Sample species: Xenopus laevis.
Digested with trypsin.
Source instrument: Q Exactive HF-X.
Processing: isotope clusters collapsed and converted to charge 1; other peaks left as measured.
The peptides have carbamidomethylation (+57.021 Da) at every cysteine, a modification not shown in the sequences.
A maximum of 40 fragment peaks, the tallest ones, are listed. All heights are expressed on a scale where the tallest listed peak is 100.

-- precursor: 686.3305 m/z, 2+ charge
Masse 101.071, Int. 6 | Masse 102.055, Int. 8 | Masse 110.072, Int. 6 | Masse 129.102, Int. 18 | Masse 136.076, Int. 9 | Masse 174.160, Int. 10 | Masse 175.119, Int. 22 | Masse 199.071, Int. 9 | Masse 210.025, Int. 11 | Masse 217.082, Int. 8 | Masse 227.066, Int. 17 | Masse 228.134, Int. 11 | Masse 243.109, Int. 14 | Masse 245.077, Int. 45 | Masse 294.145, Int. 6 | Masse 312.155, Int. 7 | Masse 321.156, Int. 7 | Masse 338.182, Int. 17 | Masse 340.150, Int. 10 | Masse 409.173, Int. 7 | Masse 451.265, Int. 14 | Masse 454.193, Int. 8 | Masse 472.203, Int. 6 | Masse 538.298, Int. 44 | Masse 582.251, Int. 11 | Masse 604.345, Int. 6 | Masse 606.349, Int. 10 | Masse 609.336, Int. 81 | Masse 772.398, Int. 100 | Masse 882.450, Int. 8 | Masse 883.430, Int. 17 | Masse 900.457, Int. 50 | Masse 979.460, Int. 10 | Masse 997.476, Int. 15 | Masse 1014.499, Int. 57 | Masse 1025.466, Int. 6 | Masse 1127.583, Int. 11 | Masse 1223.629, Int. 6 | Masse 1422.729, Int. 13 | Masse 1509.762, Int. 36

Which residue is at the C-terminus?
Arginine, i.e. R.

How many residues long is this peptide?
Residue count: 11.

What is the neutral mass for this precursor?
That works out to 1370.646 Da: (m/z − 1.00728) × 2.

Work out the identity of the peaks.
101.071: Q immonium, 102.055: a1, 136.076: Y immonium, 175.119: y1, 217.082: a2, 227.066: b2-H2O, 228.134: internal LN, 243.109: internal NQ, 245.077: b2, 321.156: y2-NH3, 338.182: y2, 340.150: b3-H2O, 451.265: y3, 454.193: b4-H2O, 472.203: b4, 538.298: y4, 582.251: b5-H2O, 609.336: y5, 772.398: y6, 882.450: y7-H2O, 883.430: y7-NH3, 900.457: y7, 997.476: y8-NH3, 1014.499: y8, 1127.583: y9

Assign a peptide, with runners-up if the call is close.
EDLNQYASLYR, almost certain

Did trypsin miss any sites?
None present.